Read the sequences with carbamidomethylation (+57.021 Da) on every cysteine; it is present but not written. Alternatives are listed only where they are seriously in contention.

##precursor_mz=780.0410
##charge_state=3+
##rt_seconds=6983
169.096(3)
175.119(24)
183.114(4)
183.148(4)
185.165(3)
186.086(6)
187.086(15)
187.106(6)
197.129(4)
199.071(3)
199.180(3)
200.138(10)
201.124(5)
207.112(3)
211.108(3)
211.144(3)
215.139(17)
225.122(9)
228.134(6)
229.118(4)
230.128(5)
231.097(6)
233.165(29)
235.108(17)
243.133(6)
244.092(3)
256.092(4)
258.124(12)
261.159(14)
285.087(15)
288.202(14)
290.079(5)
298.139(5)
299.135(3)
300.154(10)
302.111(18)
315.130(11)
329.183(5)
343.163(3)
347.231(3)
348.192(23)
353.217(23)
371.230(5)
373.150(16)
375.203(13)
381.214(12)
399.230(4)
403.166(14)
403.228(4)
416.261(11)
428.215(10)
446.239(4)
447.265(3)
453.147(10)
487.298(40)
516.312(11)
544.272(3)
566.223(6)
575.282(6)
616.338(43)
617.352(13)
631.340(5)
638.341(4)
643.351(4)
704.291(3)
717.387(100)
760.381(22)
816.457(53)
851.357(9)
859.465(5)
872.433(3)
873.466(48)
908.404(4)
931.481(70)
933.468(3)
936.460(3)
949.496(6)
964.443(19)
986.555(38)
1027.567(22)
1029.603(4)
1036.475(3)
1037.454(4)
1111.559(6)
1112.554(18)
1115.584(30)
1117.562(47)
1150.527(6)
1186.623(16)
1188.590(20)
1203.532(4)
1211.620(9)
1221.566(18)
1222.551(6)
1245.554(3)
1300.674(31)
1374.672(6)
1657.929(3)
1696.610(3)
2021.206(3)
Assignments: {"y(6)": 717.387, "y(8)": 931.481, "y(7)": 816.457, "y(9)": 1117.562, "y(5)": 616.338, "y(4)": 487.298, "y(1)": 175.119, "y(10)": 1188.590, "b(8)": 964.443, "internal-WD": 302.111, "b(10)": 1221.566, "a(2)": 215.139, "internal-AWD": 373.150, "y(2)": 288.202, "internal-CEL": 403.166, "b(4)-H2O": 381.214, "internal-WA": 258.124, "y(3)": 416.261, "b(3)": 300.154, "b(7)": 851.357, "b(2)-H2O": 225.122, "b(2)": 243.133, "y(11)": 1374.672, "b(9)": 1150.527, "internal-YCEL": 566.223, "internal-TE": 231.097, "internal-WA-CO": 230.128, "internal-CE": 290.079, "internal-VT": 201.124, "internal-VT-H2O": 183.114, "b(5)-H2O": 544.272}
Candidates, best first: {"ELGVYCELWAWDVTEAQIR": "almost certain"}
Modified residues: only the fixed ones; Intensity explained: 50%; Bond coverage: 14 of 18; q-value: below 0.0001; Organism: Escherichia coli; Measured neutral mass: 2337.101 Da
Looks chimeric with: FLNAEIIEDILDR/2 at m/z 780.92, with b(2) 261.159, b(3) 375.203, y(3) 403.228, b(4) 446.239, y(4) 516.312, b(5) 575.282, y(5) 631.340, y(6) 760.381, y(7) 873.466, y(8) 986.555, y(10) 1186.623, y(11) 1300.674

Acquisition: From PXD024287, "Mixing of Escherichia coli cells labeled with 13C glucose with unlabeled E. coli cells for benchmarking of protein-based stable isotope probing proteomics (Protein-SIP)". Taxon: Escherichia coli. Benchmark for protein-based stable isotope probing (Protein-SIP) algorithms. Escherichia coli was grown to near-complete labeling on M9 glucose in which 1% or 10% of the glucose was single-carbon (13C2) or fully labeled (13C1-6) 13C glucose, in triplicate cultures. Labeled cells were then mixed with unlabeled cells at fixed ratios (50% to 99% unlabeled) to test quantification of partial labeling. Sample conditions: strain: K-12; material: cell pellet; medium: M9 minimal medium with glucose. Proteins were proteolysed with trypsin. Acquisition: HCD on Q Exactive Plus.